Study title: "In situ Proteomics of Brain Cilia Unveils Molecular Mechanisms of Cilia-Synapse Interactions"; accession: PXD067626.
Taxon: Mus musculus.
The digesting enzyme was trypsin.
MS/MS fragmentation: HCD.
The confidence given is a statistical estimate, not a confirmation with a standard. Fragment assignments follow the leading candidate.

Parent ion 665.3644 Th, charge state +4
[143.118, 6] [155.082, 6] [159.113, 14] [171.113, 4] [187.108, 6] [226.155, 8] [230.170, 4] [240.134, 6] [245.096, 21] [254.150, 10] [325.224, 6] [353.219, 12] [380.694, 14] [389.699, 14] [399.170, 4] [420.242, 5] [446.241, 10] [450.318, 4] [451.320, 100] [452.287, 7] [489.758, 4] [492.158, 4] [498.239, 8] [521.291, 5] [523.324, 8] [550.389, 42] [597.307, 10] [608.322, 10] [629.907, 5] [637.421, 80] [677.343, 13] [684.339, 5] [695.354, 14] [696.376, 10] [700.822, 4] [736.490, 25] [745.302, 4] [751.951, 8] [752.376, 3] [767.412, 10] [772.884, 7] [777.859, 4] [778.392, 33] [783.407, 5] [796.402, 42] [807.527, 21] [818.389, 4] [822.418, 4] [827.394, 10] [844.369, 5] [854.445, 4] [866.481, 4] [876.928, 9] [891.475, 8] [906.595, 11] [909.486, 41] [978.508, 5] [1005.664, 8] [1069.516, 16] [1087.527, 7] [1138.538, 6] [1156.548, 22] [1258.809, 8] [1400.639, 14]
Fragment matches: 143.118 [internal VA-CO], 155.082 [internal PG], 159.113 [internal VS-CO], 171.113 [internal VA], 187.108 [internal VS], 245.096 [internal PM[+15.9949]], 254.150 [internal PGV], 353.219 [internal PGVV], 399.170 [internal PM[+15.9949]PG], 420.242 [b_1], 451.320 [y_1], 452.287 [internal PGVVV], 492.158 [internal C[+57.0215]SPM[+15.9949]], 498.239 [internal PM[+15.9949]PGV], 521.291 [b_2], 523.324 [internal PGVVVA], 550.389 [y_2], 597.307 [internal PM[+15.9949]PGVV], 608.322 [b_3], 629.907 [y_10++], 637.421 [y_3], 677.343 [b_4-H2O], 695.354 [b_4], 736.490 [y_4], 751.951 [y_12++], 778.392 [b_5-H2O], 796.402 [b_5], 807.527 [y_5], 866.481 [y_14-H2O++], 891.475 [b_6-H2O], 906.595 [y_6], 909.486 [b_6], 1005.664 [y_7], 1069.516 [b_7], 1138.538 [b_8-H2O], 1156.548 [b_8], 1258.809 [y_10], 1400.639 [b_10]
Peptide candidates: {"[+304.2071]-DTSSTLC[+57.0215]SPM[+15.9949]PGVVVAVSVK[+304.2071]": "confident, 98%"}
Calculated monoisotopic mass: 2657.4265 Da; Share of listed intensity explained: 80%; Protein's organism: Mus musculus; Neutral mass: 2657.428 Da; Residues whose order the peaks leave open: P9-M10, P11-V13